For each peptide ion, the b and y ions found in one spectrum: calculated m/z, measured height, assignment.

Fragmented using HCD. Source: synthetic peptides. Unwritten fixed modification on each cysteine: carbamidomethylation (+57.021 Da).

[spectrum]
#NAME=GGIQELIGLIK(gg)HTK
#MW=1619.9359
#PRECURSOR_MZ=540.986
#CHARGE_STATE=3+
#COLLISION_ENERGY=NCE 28
Peak m/z, I, ion
1136.715, 2, y9
1023.631, 7, y8
910.547, 23, y7
881.509, 1, b9
853.525, 3, y6
768.425, 2, b8
753.954, 8, y12^2
740.441, 10, y5
697.412, 100, y11^2
633.382, 69, y10^2
627.357, 9, y4
598.320, 2, b6
568.861, 24, y9^2
512.319, 20, y8^2
485.235, 3, b5
455.777, 17, y7^2
427.266, 3, y6^2
385.219, 5, y3
370.724, 3, y5^2
356.193, 4, b4
248.160, 4, y2
228.134, 16, b3
147.113, 2, y1
115.050, 2, b2

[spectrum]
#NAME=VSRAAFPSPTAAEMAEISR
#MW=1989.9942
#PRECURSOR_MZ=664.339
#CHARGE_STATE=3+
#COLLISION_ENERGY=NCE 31
Peak m/z, I, ion
1175.573, 19, y11
1156.611, 4, b12
1085.574, 4, b11
1078.520, 22, y10
1014.537, 8, b10
977.472, 42, y9
906.435, 63, y8
835.398, 64, y7
816.436, 100, b8
706.355, 56, y6
643.330, 10, b13^2
632.352, 79, b6
588.290, 26, y11^2
578.809, 13, b12^2
575.315, 53, y5
543.291, 16, b11^2
507.772, 11, b10^2
504.278, 31, y4
485.283, 14, b5
408.722, 4, b8^2
375.235, 19, y3
365.206, 3, b7^2
262.151, 12, y2
187.108, 2, b2
175.119, 16, y1

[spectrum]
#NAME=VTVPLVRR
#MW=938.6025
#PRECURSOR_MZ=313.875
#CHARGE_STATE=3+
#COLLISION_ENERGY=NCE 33
Peak m/z, I, ion
640.425, 23, y5
543.373, 8, y4
430.288, 6, y3
420.774, 5, y7^2
370.250, 13, y6^2
331.220, 2, y2
320.716, 100, y5^2
272.190, 2, y4^2
201.123, 7, b2
175.119, 41, y1

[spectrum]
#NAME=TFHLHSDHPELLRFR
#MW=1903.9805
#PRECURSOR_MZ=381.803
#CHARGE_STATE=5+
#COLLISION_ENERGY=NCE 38
Peak m/z, I, ion
930.552, 18, y7
833.499, 7, y6
704.457, 8, y5
635.339, 8, y10^2
591.373, 8, y4
534.309, 32, y8^2
478.288, 8, y3
465.780, 100, y7^2
417.253, 71, y6^2
386.182, 15, b3
352.732, 56, y5^2
322.187, 30, y2
310.855, 13, y7^3
296.190, 7, y4^2
175.119, 60, y1

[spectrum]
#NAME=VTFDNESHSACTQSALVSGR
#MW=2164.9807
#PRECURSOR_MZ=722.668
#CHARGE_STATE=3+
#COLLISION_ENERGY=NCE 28
Peak m/z, I, ion
1349.543, 1, b12
1248.495, 4, b11
1236.600, 9, y12
1149.568, 5, y11
1088.464, 7, b10
1078.531, 7, y10
1033.964, 36, y19^2
1017.427, 3, b9
983.440, 100, y18^2
918.500, 15, y9
909.905, 38, y17^2
852.392, 18, y16^2
817.453, 20, y8
795.370, 7, y15^2
782.820, 8, b14^2
739.304, 4, b13^2
730.849, 10, y14^2
689.394, 77, y7
687.333, 8, y13^2
675.275, 4, b12^2
624.751, 3, b11^2
602.362, 34, y6
544.736, 3, b10^2
531.325, 41, y5
509.217, 1, b9^2
463.219, 4, b4
418.241, 36, y4
319.172, 27, y3
232.140, 7, y2
201.123, 45, b2
175.119, 3, y1

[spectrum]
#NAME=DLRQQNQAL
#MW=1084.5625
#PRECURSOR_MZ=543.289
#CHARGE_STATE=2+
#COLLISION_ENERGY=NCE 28
Peak m/z, I, ion
954.475, 32, b8
883.438, 83, b7
857.459, 14, y7
755.379, 62, b6
641.337, 54, b5
513.278, 18, b4
477.741, 52, b8^2
445.241, 5, y4
442.223, 100, b7^2
385.219, 20, b3
378.193, 54, b6^2
331.198, 5, y3
321.172, 7, b5^2
229.118, 14, b2
203.139, 44, y2
132.102, 39, y1

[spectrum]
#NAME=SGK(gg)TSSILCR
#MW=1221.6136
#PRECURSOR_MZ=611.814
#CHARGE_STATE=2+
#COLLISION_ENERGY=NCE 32
Peak m/z, I, ion
1078.567, 2, y8
836.429, 100, y7
735.382, 63, y6
648.350, 20, y5
568.298, 2, y9^2
561.318, 9, y4
539.787, 9, y8^2
488.246, 11, b4
448.234, 16, y3
388.201, 3, b7^2
387.199, 39, b3
335.150, 12, y2
175.119, 9, y1
145.061, 1, b2

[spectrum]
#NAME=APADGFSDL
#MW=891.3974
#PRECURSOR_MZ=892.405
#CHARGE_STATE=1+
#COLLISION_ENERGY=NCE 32
Peak m/z, I, ion
821.368, 59, y8
761.310, 49, b8
646.283, 27, b7
559.251, 26, b6
412.183, 48, b5
355.161, 100, b4
334.161, 15, y3
240.134, 34, b3
169.097, 82, b2
132.102, 10, y1

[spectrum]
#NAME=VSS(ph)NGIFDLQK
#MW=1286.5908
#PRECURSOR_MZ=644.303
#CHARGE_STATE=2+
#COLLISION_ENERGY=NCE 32
Peak m/z, I, ion
1188.530, 4, y10
934.499, 12, y8
820.456, 37, y7
763.435, 30, y6
650.351, 100, y5
503.282, 28, y4
388.255, 24, y3
354.106, 2, b3
275.171, 13, y2
187.108, 14, b2
147.113, 25, y1

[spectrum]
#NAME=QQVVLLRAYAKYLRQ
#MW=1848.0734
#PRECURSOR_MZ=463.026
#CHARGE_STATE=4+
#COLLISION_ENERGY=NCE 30
Peak m/z, I, ion
778.457, 5, y6
747.451, 27, y12^2
707.420, 11, y5
697.917, 68, y11^2
641.375, 30, y10^2
584.833, 5, y9^2
579.325, 100, y4
571.838, 4, b10^2
568.345, 15, b5
531.659, 48, y13^3
506.782, 3, y8^2
498.637, 81, y12^3
471.264, 1, y7^2
465.614, 100, y11^3
455.261, 2, b4
427.919, 18, y10^3
416.262, 62, y3
390.224, 5, y9^3
389.732, 3, y6^2
354.214, 11, y5^2
303.178, 15, y2
290.166, 18, y4^2
257.124, 4, b2
147.076, 5, y1

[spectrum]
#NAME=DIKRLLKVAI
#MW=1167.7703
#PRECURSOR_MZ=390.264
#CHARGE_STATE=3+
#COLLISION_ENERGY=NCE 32
Peak m/z, I, ion
867.577, 9, b7
739.482, 10, b6
626.398, 3, b5
543.386, 1, y5
527.379, 7, y9^2
519.345, 22, b9^2
513.314, 3, b4
483.827, 22, b8^2
470.837, 100, y8^2
434.292, 29, b7^2
430.302, 5, y4
406.789, 10, y7^2
302.207, 2, y3
257.161, 3, b4^2
229.118, 5, b2
203.139, 38, y2
132.102, 60, y1

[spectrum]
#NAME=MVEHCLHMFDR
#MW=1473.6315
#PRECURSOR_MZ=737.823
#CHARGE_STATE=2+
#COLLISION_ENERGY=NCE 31
Peak m/z, I, ion
1300.527, 13, b10
1244.530, 39, y9
1185.500, 4, b9
1115.487, 35, y8
1038.432, 5, b8
978.428, 99, y7
907.391, 12, b7
818.398, 59, y6
770.332, 14, b6
705.314, 66, y5
672.303, 29, y10^2
657.248, 17, b5
622.769, 45, y9^2
568.255, 43, y4
558.247, 100, y8^2
497.218, 21, b4
489.718, 10, y7^2
454.199, 5, b7^2
437.214, 15, y3
360.159, 7, b3
353.160, 4, y5^2
290.146, 9, y2
231.116, 25, b2
175.119, 61, y1

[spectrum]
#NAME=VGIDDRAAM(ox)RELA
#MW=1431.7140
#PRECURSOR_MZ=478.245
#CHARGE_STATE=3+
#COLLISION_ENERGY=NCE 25
Peak m/z, I, ion
667.330, 100, y12^2
638.819, 26, y11^2
582.277, 23, y10^2
524.764, 7, y9^2
467.250, 2, y8^2
157.097, 5, b2